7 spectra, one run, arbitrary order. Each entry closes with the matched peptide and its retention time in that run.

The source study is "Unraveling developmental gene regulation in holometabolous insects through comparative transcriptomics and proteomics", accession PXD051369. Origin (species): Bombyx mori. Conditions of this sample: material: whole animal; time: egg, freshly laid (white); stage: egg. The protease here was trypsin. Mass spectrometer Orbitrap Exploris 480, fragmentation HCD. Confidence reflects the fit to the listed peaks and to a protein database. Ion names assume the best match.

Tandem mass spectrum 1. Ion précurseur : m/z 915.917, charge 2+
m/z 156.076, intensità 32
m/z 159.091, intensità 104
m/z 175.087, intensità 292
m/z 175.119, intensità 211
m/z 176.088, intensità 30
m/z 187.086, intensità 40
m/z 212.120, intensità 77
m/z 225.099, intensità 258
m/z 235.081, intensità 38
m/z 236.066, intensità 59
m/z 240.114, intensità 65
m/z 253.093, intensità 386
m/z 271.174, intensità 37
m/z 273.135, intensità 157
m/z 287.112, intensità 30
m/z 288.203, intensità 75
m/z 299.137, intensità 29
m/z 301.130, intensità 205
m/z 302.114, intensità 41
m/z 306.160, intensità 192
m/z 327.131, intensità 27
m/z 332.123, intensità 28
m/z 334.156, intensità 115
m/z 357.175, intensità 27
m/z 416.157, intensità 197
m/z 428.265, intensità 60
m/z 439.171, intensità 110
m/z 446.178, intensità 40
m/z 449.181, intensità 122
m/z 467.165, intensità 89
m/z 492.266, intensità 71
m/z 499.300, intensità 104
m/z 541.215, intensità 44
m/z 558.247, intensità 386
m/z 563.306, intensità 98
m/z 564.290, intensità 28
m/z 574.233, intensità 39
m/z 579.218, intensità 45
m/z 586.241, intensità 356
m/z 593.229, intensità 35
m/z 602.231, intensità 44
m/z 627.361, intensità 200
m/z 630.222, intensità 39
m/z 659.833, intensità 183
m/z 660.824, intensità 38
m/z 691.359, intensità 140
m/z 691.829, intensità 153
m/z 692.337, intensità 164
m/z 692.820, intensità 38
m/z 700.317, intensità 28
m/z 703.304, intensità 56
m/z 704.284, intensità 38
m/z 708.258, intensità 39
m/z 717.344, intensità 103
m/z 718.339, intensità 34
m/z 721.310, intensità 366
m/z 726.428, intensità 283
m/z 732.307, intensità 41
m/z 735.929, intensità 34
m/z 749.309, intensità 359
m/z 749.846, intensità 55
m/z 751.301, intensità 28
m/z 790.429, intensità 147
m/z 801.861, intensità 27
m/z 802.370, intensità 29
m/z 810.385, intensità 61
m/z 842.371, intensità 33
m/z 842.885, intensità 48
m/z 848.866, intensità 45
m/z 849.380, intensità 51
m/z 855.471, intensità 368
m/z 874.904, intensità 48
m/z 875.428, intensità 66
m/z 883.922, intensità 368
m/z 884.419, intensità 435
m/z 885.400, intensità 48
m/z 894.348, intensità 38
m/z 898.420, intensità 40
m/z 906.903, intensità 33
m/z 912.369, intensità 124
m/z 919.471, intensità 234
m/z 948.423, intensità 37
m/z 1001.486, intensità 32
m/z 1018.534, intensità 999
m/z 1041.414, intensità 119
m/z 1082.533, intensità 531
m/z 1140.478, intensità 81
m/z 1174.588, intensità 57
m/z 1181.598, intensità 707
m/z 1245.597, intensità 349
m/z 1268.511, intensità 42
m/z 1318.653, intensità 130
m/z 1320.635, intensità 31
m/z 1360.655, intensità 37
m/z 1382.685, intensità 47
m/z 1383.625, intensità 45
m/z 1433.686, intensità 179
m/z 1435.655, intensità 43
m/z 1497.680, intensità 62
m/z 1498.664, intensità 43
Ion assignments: y1+ +R at 175.119, y2+ +L at 288.203, y4+ +GM(ox) at 492.266, y5+ +A at 563.306, y6+ +Q at 691.359, y7+ +V at 790.429, y8+ +E at 919.471, y9+ +Y at 1082.533, y10+ +Y at 1245.597, y11++ +H at 691.829, y12+ +D at 1497.680, y13++ +W at 842.371, b2+ +FW at 334.156, b3+ +D at 449.181, b4+ +H at 586.241, b5+ +Y at 749.309, b6+ +Y at 912.369, b7+ +E at 1041.414, b8+ +V at 1140.478, y2-NH3+ at 271.174, y4-CH4SO+ at 428.265, y5-CH4SO+ at 499.300, y6-CH4SO+ at 627.361, y7-CH4SO+ at 726.428, y8-CH4SO+ at 855.471, y9-CH4SO+ at 1018.534, y10-CH4SO+ at 1181.598, y11-CH4SO+ at 1318.653, y11-CH4SO++ at 659.833, y12-CH4SO+ at 1433.686, y13-CH4SO++ at 810.385, b6-H2O+ at 894.348, a2+ at 306.160, a4+ at 558.247, a5+ at 721.310, precursor-CH4SO++ at 883.922, precursor-H2O++ at 906.903, int. DHY at 416.157, int. WDH at 439.171, int. DHYY at 579.218, imm W at 159.091, y11++ isotope at 692.337, precursor-CH4SO++ isotope at 884.419
Rank 1: FWDHYYEVQAGM(ox)LR (very high)
Elution time: 81.0 minutes

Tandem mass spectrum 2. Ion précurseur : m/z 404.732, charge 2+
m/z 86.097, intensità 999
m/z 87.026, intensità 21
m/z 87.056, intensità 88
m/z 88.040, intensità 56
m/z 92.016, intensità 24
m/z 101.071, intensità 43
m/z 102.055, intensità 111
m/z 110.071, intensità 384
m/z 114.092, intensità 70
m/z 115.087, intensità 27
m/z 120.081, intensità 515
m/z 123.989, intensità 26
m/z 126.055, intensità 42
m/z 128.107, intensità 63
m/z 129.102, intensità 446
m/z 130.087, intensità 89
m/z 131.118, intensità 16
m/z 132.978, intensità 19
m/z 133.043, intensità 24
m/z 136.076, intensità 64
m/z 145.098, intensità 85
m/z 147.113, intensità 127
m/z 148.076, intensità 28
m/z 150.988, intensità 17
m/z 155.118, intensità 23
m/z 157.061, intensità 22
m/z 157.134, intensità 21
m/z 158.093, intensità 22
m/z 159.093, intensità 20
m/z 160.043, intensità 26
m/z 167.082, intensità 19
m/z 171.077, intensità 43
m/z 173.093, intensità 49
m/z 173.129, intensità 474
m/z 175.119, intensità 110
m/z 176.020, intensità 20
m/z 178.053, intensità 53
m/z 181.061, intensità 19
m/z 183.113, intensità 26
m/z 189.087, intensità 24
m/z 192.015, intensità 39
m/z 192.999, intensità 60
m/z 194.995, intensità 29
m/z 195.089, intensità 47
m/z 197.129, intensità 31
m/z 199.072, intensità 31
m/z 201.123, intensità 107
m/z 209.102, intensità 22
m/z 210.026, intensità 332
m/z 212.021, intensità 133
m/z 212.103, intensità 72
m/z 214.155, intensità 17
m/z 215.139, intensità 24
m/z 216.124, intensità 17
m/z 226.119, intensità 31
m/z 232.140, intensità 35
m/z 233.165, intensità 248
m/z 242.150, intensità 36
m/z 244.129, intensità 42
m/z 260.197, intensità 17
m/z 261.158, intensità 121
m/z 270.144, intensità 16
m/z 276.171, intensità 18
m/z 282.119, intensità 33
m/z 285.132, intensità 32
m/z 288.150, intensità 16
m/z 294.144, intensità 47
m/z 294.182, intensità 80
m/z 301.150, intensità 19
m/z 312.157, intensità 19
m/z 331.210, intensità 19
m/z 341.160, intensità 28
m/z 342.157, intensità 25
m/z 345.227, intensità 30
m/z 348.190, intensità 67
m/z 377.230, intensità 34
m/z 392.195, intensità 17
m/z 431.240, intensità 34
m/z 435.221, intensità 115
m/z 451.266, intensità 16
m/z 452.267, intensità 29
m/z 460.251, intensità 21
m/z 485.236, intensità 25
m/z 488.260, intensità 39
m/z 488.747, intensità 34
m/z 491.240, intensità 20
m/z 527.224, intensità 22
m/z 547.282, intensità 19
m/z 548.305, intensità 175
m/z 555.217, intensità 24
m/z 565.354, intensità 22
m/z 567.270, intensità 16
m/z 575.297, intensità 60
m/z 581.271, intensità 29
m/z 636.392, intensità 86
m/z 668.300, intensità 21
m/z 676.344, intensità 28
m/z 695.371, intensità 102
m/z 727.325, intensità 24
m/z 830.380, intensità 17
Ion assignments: y1+ +K at 147.113, y3+ +SN at 348.190, y4+ +S at 435.221, y6+ +FL at 695.371, b2+ +LF at 261.158, b5+ +LSS at 548.305, y1-H2O+ at 129.102, y1-NH3+ at 130.087, y2-NH3+ at 244.129, a2+ at 233.165, imm L/I at 86.097, imm N at 87.056, imm F at 120.081
Rank 1: LFLSSNK (very high)
Elution time: 53.4 minutes

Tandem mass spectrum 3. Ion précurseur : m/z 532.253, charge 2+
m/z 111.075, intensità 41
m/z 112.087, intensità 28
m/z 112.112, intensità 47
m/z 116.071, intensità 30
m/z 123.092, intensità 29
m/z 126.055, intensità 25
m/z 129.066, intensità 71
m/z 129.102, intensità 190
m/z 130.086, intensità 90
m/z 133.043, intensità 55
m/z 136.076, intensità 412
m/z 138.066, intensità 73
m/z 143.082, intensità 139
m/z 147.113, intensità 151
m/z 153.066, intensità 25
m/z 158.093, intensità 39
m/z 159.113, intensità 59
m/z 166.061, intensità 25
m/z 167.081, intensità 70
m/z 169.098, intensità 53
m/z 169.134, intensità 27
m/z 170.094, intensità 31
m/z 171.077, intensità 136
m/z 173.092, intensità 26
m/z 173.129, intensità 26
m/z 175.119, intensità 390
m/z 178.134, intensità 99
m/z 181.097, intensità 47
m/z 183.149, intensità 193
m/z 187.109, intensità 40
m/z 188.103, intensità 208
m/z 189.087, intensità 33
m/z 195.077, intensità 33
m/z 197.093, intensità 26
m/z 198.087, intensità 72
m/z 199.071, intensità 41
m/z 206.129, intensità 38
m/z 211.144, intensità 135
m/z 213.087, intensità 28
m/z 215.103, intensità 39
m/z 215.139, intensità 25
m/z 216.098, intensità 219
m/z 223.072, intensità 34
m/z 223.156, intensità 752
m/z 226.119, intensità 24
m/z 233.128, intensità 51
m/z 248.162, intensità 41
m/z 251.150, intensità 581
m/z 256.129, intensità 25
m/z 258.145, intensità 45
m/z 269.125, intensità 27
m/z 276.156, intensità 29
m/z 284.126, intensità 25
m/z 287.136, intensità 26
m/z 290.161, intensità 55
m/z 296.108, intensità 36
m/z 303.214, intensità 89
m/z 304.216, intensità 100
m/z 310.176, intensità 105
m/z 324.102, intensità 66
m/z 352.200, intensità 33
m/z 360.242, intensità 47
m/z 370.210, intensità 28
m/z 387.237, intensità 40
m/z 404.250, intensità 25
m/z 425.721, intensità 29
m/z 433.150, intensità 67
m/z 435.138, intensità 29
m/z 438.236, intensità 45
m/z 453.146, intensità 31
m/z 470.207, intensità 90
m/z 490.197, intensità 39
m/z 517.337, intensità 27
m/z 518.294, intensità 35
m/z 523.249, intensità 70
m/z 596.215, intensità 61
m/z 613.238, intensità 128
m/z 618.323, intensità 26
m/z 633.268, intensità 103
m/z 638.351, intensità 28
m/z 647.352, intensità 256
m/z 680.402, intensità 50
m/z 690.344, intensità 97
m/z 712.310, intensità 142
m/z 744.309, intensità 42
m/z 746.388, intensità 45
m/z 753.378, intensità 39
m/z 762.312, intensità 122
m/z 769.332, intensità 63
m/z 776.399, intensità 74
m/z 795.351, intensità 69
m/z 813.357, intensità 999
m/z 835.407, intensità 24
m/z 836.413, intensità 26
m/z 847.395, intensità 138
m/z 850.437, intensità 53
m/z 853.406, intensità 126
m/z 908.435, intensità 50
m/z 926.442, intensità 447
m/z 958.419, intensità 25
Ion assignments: y1+ +R at 175.119, y4+ +YC(cam)D at 613.238, y5+ +V at 712.310, y6+ +T at 813.357, y7+ +L at 926.442, b2+ +HL at 251.150, b3+ +T at 352.200, y1-NH3+ at 158.093, y3-NH3+ at 433.150, y4-NH3+ at 596.215, y6-H2O+ at 795.351, y7-H2O+ at 908.435, a2+ at 223.156, precursor-H2O++ at 523.249, int. LT at 215.139, int. YC(cam)-CO at 296.108, int. YC(cam) at 324.102, imm R-NH3 at 112.087, imm C(cam) at 133.043, imm Y at 136.076
Rank 1: HLTVYC(cam)DR (very high)
Elution time: 35.2 minutes

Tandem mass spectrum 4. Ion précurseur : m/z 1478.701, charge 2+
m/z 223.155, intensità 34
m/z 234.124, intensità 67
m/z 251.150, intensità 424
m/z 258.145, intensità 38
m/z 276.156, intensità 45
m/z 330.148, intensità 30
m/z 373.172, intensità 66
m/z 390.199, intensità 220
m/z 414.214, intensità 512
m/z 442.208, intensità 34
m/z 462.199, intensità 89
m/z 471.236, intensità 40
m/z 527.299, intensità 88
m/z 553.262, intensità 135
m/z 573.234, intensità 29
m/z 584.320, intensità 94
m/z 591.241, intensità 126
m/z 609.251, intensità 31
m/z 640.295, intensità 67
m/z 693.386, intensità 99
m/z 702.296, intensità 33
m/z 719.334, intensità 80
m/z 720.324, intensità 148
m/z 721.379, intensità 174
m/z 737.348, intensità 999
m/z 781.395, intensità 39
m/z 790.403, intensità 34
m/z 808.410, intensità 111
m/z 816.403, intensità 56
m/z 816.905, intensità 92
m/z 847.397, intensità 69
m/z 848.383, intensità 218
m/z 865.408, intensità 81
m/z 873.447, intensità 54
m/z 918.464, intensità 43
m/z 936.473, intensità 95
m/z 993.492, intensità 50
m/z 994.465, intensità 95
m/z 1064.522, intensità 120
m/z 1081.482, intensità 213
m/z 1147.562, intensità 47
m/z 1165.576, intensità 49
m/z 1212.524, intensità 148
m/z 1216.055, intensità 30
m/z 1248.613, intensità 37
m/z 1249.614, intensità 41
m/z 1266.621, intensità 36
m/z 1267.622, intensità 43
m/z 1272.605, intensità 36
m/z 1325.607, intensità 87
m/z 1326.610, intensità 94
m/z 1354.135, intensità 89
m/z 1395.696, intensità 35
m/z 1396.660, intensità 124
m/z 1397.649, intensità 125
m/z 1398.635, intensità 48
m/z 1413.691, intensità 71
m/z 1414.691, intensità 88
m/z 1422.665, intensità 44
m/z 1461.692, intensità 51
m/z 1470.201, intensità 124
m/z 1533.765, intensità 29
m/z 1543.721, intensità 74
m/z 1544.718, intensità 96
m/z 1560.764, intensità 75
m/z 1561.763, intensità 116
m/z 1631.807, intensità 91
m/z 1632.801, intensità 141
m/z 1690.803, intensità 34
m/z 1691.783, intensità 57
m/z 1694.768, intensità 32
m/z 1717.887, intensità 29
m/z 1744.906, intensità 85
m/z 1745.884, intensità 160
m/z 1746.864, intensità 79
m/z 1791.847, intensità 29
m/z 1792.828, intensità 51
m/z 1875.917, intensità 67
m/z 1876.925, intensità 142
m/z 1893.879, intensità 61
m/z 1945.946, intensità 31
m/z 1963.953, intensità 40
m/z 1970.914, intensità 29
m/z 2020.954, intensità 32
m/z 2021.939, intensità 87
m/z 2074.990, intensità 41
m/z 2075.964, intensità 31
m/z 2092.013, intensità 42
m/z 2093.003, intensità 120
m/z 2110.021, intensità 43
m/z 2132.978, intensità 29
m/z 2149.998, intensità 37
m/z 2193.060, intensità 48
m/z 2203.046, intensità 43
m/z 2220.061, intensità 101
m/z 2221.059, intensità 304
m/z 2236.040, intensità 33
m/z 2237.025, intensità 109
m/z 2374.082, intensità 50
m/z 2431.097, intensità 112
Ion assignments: y2+ +EK at 276.156, y3+ +N at 390.199, y4+ +Y at 553.262, y5+ +S at 640.295, y6+ +P at 737.348, y7+ +Q at 865.408, y9+ +SE at 1081.482, y10+ +M at 1212.524, y11+ +L at 1325.607, y12+ +A at 1396.660, y13+ +F at 1543.721, y15+ +TF at 1791.847, y18+ +GAT at 2020.954, y20+ +SQ at 2236.040, b2+ +LH at 251.150, b3+ +Y at 414.214, b4+ +I at 527.299, b5+ +G at 584.320, b6+ +H at 721.379, b7+ +S at 808.410, b8+ +Q at 936.473, b9+ +G at 993.492, b10+ +A at 1064.522, b11+ +T at 1165.576, b12+ +T at 1266.621, b13+ +F at 1413.691, b14+ +F at 1560.764, b15+ +A at 1631.807, b15++ at 816.403, b17+ +LM at 1875.917, b19+ +SE at 2092.013, b20+ +Q at 2220.061, y2-H2O+ at 258.145, y3-NH3+ at 373.172, y6-H2O+ at 719.334, y6-NH3+ at 720.324, y7-H2O+ at 847.397, y7-NH3+ at 848.383, b7-H2O+ at 790.403, b8-H2O+ at 918.464, b11-H2O+ at 1147.562, b12-H2O+ at 1248.613, b13-H2O+ at 1395.696, b18-NH3+ at 1945.946, b19-NH3+ at 2074.990, b20-NH3+ at 2203.046, a2+ at 223.155, a6+ at 693.386, precursor-NH3++ at 1470.201, int. PSYN at 462.199, int. HYIG at 471.236, int. PSYNE at 591.241, b15++ isotope at 816.905, b12-H2O+ isotope at 1249.614, b12+ isotope at 1267.622, y11+ isotope at 1326.610, b13+ isotope at 1414.691, y13+ isotope at 1544.718, b14+ isotope at 1561.763, b15+ isotope at 1632.801, b17+ isotope at 1876.925
Rank 1: LHYIGHSQGATTFFALMSEQPSYNEK (very high)
Elution time: 94.2 minutes

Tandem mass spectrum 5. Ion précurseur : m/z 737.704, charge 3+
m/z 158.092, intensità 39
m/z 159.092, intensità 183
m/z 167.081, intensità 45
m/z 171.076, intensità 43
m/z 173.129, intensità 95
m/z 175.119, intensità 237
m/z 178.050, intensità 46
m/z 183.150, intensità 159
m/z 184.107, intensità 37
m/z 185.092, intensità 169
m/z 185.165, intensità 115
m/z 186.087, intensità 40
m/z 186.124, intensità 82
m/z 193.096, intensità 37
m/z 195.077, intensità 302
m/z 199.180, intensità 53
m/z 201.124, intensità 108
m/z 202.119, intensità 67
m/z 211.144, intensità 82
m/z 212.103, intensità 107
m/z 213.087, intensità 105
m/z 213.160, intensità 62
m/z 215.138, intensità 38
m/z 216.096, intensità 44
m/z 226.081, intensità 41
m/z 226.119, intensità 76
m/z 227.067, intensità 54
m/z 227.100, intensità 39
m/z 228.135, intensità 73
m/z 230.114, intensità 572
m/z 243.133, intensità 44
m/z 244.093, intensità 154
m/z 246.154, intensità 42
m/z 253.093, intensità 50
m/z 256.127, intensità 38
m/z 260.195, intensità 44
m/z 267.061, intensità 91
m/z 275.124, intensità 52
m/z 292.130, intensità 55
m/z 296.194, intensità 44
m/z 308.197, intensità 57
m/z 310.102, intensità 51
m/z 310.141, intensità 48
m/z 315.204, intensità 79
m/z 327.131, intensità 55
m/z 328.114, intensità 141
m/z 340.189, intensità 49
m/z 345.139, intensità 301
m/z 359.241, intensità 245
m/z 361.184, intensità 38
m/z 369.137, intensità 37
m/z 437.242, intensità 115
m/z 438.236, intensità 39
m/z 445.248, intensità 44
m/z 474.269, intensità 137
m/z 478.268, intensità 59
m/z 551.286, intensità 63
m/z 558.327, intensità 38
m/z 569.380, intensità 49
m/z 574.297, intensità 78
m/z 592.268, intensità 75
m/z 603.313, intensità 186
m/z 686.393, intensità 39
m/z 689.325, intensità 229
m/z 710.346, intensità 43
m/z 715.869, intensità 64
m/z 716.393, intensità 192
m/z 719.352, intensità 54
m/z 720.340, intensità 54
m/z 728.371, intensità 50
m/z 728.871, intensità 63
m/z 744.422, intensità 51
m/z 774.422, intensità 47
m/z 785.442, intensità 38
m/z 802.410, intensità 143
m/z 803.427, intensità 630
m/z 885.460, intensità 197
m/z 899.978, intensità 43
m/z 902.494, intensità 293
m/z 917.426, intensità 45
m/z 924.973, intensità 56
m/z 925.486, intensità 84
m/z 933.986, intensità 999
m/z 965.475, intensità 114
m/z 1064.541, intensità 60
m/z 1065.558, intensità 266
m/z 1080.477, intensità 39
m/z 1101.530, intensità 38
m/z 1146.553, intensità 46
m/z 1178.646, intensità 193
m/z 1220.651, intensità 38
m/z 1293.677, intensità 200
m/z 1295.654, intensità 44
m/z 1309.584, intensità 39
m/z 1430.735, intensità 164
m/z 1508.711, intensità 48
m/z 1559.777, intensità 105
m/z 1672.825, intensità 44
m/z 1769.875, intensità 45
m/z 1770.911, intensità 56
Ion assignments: y1+ +R at 175.119, y2+ +A at 246.154, y3+ +I at 359.241, y4+ +D at 474.269, y5+ +E at 603.313, y6+ +L at 716.393, y7+ +S at 803.427, y8+ +V at 902.494, y9+ +Y at 1065.558, y10+ +L at 1178.646, y11+ +D at 1293.677, y12+ +H at 1430.735, y12++ at 715.869, y13+ +E at 1559.777, y15++ +PI at 885.460, y16++ +P at 933.986, b2+ +TQ at 230.114, b3+ +D at 345.139, b10+ at 1146.553, y1-NH3+ at 158.092, y16-H2O++ at 924.973, y16-NH3++ at 925.486, b2-H2O+ at 212.103, b2-NH3+ at 213.087, b3-H2O+ at 327.131, b3-NH3+ at 328.114, a2+ at 202.119, int. SL-CO at 173.129, int. PI-CO at 183.150, int. SL at 201.124, int. PI at 211.144, int. IE-CO at 215.138, int. QD-CO at 216.096, int. IE at 243.133, int. QD at 244.093, int. HD at 253.093, int. PPI at 308.197, int. DPP at 310.141, int. PIE at 340.189, int. PPIE at 437.242, int. PPIEH at 574.297, int. PPIEHD at 689.325
Rank 1: TQDPPIEHDLYVSLEDIAR (very high)
Elution time: 108.4 minutes

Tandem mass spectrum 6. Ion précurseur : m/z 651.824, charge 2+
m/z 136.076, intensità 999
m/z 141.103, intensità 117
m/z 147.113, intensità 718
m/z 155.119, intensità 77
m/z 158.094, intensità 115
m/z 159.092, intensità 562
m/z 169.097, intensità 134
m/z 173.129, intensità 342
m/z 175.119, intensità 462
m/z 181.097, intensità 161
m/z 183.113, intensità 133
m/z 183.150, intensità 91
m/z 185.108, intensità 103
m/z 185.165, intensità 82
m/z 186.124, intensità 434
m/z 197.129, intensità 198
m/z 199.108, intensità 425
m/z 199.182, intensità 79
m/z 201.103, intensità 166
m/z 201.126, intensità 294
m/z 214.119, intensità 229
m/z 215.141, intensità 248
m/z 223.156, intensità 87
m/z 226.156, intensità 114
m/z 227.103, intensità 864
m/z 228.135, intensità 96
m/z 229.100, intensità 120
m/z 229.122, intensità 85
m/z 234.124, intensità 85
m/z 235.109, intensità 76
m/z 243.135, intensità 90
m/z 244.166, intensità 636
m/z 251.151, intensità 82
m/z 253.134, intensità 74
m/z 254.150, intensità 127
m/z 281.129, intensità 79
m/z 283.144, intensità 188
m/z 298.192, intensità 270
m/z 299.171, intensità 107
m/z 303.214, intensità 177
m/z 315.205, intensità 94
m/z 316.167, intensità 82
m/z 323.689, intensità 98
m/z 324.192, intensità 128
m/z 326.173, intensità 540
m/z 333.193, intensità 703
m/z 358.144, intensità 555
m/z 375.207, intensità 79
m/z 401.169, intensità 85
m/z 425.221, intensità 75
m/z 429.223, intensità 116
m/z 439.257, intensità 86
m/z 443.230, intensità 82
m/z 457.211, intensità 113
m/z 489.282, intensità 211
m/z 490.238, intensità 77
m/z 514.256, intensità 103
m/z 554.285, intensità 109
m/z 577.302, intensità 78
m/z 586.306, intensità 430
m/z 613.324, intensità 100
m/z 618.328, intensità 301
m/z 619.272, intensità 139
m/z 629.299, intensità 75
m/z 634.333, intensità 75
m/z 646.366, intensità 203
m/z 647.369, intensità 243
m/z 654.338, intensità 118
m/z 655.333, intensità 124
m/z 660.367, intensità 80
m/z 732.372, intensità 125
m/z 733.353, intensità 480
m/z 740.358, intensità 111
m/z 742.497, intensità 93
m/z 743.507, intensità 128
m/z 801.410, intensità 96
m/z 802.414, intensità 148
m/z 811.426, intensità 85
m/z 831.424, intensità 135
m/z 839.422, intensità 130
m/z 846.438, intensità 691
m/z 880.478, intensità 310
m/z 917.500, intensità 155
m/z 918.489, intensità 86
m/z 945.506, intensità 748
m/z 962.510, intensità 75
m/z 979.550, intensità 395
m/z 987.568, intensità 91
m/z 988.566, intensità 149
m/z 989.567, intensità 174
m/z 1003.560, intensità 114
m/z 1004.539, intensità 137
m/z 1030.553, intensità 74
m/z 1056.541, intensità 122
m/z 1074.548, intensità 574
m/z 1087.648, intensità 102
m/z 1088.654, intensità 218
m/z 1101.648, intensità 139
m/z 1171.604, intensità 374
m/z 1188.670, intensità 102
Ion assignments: y1+ +K at 147.113, y2+ +W at 333.193, y4+ +GV at 489.282, y5+ +E at 618.328, y6+ +D at 733.353, y7+ +L at 846.438, y8+ +V at 945.506, y9+ +E at 1074.548, y10+ +P at 1171.604, y10++ at 586.306, b2+ +MP at 229.100, b3+ +E at 358.144, b4+ +V at 457.211, y2-NH3+ at 316.167, y9-H2O+ at 1056.541, y10-H2O++ at 577.302, int. PEV at 326.173, int. DEGV at 401.169, int. PEVL at 439.257, int. PEVLD at 554.285, imm W at 159.092
Rank 1: MPEVLDEGVWK (very high)
Elution time: 91.5 minutes

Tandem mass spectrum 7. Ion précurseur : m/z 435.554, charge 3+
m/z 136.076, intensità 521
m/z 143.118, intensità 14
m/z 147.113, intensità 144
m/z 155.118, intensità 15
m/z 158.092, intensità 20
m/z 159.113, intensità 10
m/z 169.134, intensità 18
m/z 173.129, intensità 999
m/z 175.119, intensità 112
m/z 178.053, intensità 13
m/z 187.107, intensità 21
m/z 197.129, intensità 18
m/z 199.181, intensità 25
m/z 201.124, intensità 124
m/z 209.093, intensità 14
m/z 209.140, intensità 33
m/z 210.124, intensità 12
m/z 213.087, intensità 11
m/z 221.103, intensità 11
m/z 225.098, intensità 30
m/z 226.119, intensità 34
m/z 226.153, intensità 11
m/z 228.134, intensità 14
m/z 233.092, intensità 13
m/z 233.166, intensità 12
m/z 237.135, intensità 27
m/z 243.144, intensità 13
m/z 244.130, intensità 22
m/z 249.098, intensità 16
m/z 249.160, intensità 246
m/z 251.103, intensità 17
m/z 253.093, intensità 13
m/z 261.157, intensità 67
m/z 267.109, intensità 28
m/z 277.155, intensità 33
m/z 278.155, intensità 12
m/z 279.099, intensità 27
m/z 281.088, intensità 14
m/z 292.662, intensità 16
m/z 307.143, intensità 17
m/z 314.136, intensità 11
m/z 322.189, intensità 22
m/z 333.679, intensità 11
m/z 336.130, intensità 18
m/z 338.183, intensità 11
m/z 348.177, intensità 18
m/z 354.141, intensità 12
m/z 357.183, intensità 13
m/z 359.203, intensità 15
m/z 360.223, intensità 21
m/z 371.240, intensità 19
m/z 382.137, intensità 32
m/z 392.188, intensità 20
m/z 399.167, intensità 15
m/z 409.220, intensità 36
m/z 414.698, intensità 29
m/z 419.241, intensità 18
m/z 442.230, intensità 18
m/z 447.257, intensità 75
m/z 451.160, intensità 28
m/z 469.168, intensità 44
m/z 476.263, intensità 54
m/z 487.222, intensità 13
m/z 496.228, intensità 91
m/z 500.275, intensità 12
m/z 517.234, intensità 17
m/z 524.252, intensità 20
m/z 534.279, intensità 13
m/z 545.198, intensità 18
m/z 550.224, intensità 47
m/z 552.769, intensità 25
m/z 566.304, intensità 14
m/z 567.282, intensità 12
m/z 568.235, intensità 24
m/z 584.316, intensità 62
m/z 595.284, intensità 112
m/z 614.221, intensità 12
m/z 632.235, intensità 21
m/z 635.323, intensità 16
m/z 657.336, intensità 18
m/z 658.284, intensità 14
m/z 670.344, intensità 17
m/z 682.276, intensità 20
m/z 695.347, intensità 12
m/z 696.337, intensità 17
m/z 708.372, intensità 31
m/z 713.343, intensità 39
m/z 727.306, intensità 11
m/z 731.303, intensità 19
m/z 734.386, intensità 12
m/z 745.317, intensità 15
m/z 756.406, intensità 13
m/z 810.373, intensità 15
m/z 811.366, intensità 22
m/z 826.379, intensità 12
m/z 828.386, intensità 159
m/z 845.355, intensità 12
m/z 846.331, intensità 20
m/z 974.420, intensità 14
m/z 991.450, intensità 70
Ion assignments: y1+ +K at 147.113, y2+ +N at 261.157, y3+ +V at 360.223, y4+ +S at 447.257, y5+ +H at 584.316, y5++ at 292.662, y6++ +E at 357.183, y7+ +D at 828.386, y7++ at 414.698, y8+ +Y at 991.450, y8++ at 496.228, y9++ +L at 552.769, b2+ +SI at 201.124, y2-H2O+ at 243.144, y2-NH3+ at 244.130, y5-H2O+ at 566.304, y6-H2O+ at 695.347, y6-NH3+ at 696.337, y6-H2O++ at 348.177, y7-H2O+ at 810.373, y7-NH3+ at 811.366, y8-NH3+ at 974.420, y8-H2O++ at 487.222, a2+ at 173.129, int. SV-CO at 159.113, int. SV at 187.107, int. HS at 225.098, int. EH-H2O at 249.098, int. LY-CO at 249.160, int. YD-CO at 251.103, int. EH at 267.109, int. LY at 277.155, int. YD at 279.099, int. EHS-H2O at 336.130, int. EHS at 354.141, int. DEH at 382.137, int. DEHS at 469.168, int. YDEH at 545.198, imm Y at 136.076
Rank 1: SILYDEHSVNK (very high)
Elution time: 44.9 minutes